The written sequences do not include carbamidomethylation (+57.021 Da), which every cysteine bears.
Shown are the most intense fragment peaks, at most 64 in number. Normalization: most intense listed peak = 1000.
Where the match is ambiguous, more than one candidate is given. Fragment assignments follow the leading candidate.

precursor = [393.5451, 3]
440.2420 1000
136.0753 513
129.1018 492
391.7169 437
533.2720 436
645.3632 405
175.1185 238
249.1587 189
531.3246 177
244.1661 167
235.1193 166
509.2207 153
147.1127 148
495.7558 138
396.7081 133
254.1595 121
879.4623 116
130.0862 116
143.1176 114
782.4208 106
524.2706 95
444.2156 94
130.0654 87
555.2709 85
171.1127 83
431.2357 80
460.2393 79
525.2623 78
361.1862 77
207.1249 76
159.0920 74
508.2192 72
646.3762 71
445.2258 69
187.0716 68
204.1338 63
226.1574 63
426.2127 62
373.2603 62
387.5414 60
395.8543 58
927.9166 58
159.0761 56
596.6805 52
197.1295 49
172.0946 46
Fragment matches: [(175.1185, "y1 +R"), (373.2603, "y3 +VV"), (531.3246, "y5 +SA"), (645.3632, "y6 +N"), (782.4208, "y7 +H"), (391.7169, "y7++"), (879.4623, "y8 +P"), (440.2420, "y8++"), (533.2720, "y10++ +GE"), (171.1127, "b2 +LG"), (431.2357, "y8-H2O++"), (495.7558, "y9-H2O++"), (524.2706, "y10-H2O++"), (444.2156, "b9-H2O++"), (143.1176, "a2"), (387.5414, "precursor-H2O+++"), (159.0761, "int(SA)"), (187.0716, "int(GE)"), (207.1249, "int(PH-CO)"), (235.1193, "int(PH)")]
Plausible peptides:
* LGEPHNSAVVR	near certain, 99%
Chemical formula: C50H83N17O16
Theoretical neutral mass: 1177.6204 Da
Precursor mass error: -5.8 ppm
Precursor neutral mass: 1177.613 Da
Peptide ends: one end was not made by the enzyme
Order not fixed by the main ion series: S7-A8

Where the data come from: Organism of origin: Cricetulus griseus. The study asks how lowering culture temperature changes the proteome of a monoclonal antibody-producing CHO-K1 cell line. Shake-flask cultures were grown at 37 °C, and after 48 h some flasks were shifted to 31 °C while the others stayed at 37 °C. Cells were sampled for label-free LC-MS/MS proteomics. Recorded for this sample: strain: CHO-K1 (monoclonal antibody producing); material: cells; medium: SFM-II; treatment: temperature shift to 31 °C. Digestion protease: trypsin. Peptides were fragmented with HCD and the spectra were recorded on Orbitrap Eclipse.